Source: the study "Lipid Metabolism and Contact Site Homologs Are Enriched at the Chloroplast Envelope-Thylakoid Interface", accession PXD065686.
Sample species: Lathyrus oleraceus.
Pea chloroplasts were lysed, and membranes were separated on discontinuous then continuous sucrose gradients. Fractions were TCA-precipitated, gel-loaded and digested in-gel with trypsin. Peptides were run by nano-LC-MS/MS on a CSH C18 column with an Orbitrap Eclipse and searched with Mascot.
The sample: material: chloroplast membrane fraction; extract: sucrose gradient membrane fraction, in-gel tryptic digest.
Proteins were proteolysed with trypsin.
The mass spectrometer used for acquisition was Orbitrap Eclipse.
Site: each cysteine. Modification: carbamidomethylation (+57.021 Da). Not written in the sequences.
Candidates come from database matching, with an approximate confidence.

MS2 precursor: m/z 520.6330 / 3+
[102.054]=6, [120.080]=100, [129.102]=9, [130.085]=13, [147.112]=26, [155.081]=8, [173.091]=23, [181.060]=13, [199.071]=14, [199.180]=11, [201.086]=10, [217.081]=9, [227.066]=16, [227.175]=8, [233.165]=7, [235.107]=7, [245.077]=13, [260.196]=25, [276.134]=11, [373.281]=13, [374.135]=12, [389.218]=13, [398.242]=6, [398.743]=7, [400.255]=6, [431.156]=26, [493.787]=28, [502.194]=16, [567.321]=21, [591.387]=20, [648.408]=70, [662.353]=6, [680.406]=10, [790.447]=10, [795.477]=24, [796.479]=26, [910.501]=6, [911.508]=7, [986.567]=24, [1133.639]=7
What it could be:
1. AELIFPVKDFPGVK (prob. 99%)
Modifications: none | Elemental formula: C76H118N16O19 | Theoretical neutral mass: 1558.8759 Da | Precursor mass error: +0.8 ppm | Bonds covered: 7 of 13 | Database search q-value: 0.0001 | From protein: Epimerase protein SDR39U1 chloroplastic (KIW84_074170, A0A9D4ZWI0) | Residues: 84-97 | Residues whose order the peaks leave open: A1-E2, P6-V7, D9-F10, P11-V13
Assigned peaks: y1+ at 147.112, y4+ at 400.255, y6+ at 662.353, y7+ at 790.447, y9+ at 986.567, y9++ at 493.787, y10+ at 1133.639, y10++ at 567.321, y12++ at 680.406, b2+ at 201.086, y1-H2O+ at 129.102, y1-NH3+ at 130.085, a2+ at 173.091, int(PG) at 155.081, int(LI-CO) at 199.180, int(LI) at 227.175, Imm-E at 102.054, Imm-F at 120.080